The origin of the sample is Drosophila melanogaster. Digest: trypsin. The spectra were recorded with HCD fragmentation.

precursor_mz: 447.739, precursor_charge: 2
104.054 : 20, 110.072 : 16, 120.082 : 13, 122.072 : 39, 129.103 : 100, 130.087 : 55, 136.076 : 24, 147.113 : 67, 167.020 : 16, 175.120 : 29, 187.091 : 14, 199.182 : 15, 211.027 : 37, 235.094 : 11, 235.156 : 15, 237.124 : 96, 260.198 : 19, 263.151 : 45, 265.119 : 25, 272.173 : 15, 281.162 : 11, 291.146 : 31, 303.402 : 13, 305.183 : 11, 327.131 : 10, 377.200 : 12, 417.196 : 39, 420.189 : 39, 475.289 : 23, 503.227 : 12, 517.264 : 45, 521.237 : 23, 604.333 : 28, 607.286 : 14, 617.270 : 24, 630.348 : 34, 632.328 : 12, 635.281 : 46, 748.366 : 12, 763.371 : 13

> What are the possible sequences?
TYLPDASK (high, 90%)

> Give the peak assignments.
129.103 (y1-H2O), 130.087 (y1-NH3), 136.076 (immonium Y), 147.113 (y1), 237.124 (a2), 265.119 (b2), 305.183 (y3), 517.264 (y5), 630.348 (y6)